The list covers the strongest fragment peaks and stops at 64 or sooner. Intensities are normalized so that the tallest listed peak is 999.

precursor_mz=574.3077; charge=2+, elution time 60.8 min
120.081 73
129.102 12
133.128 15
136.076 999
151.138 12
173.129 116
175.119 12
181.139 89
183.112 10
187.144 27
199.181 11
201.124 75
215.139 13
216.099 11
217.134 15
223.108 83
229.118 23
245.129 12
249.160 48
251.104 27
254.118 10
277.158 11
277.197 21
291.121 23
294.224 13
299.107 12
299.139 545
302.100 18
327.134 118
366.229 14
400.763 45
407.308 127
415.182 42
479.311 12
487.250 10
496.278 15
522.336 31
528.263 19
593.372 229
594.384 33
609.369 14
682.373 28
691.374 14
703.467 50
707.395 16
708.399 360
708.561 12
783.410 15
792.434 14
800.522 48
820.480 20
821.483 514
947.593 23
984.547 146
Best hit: YYIDADLLR(+6.02) [0.99]
Chemical formula: C47[13C]6H80N12O16
Explained intensity: 78%
Bonds covered: 8 of 8
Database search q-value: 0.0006
Observed mass: 1146.601 Da
Stretches of unproven order: none
Identified fragments:
120.081 73 ?
129.102 12 ?
133.128 15 ?
136.076 999 immonium Y
151.138 12 ?
173.129 116 ?
175.119 12 ?
181.139 89 y1
183.112 10 ?
187.144 27 ?
199.181 11 ?
201.124 75 ID-CO internal
215.139 13 ?
216.099 11 ?
217.134 15 ?
223.108 83 ?
229.118 23 ID internal
245.129 12 ?
249.160 48 ?
251.104 27 ?
254.118 10 ?
277.158 11 ?
277.197 21 y2-NH3
291.121 23 ?
294.224 13 y2
299.107 12 ?
299.139 545 a2
302.100 18 DAD internal
327.134 118 b2
366.229 14 ?
400.763 45 ?
407.308 127 y3
415.182 42 IDAD internal
479.311 12 ?
487.250 10 ?
496.278 15 ?
522.336 31 y4
528.263 19 ?
593.372 229 y5
594.384 33 ?
609.369 14 ?
682.373 28 ?
691.374 14 y6-NH3
703.467 50 ?
707.395 16 ?
708.399 360 y6
708.561 12 ?
783.410 15 ?
792.434 14 ?
800.522 48 ?
820.480 20 ?
821.483 514 y7
947.593 23 ?
984.547 146 y8

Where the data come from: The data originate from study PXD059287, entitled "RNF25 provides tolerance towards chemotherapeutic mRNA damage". The biological source of the sample is Homo sapiens. Conditions of this sample: strain: HAP1; material: cells; dose: 5 µM; time: 4 hours; extract: diGly (ubiquitin remnant) peptide enrichment. The protein sample was treated with trypsin for digestion. Spectra from Q Exactive Plus, fragmentation method HCD.